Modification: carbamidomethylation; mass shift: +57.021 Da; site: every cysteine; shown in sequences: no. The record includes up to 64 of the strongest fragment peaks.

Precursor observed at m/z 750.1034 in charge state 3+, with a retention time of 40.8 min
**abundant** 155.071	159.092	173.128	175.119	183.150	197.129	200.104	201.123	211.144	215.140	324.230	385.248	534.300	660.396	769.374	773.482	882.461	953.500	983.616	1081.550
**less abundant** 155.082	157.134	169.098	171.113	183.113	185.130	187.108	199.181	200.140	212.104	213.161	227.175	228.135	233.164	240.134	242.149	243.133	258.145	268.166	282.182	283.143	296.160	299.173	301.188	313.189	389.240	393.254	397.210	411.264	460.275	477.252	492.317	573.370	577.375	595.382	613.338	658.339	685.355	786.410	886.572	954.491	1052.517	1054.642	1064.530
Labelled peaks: 155.082 -> a_2+ | 258.145 -> y_2-H2O+ | 268.166 -> a_3+ | 282.182 -> int LAP | 296.160 -> b_3+ | 313.189 -> int IAQ | 324.230 -> int PLL | 385.248 -> int LSLA | 389.240 -> y_3+ | 397.210 -> b_4+ | 411.264 -> int PLLS | 460.275 -> y_4+ | 477.252 -> b_9++ | 492.317 -> y_9++ | 573.370 -> y_5+ | 595.382 -> int PLLSLA | 660.396 -> y_6+ | 769.374 -> b_7+ | 773.482 -> y_7+ | 882.461 -> b_8+ | 886.572 -> y_8+ | 953.500 -> b_9+ | 983.616 -> y_9+ | 1054.642 -> y_10+ | 1064.530 -> b_10-NH3+ | 1081.550 -> b_10+
Putative peptide: [Gln->pyro-Glu]-QALTDKEIAQLAPLLSLALEK - 99%
PTMs: cyclisation to pyroglutamate on the N-terminus
Error: +7.0 ppm
Precursor neutral mass: 2247.288 Da
Order not shown by the fragments: Q1-L3, D5-E7, L19-K21

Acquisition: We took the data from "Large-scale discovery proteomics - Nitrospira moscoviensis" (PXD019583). Species sampled: Nitrospira moscoviensis. Experimental condition: strain: M-1; genome: NZ_CP011801.1; material: cells; medium: NOB mineral salts medium with nitrite; setting: membrane bioreactor, steady state; extract: membrane protein fraction (DDM solubilised). Enzyme: trypsin. Acquisition was done on Q Exactive.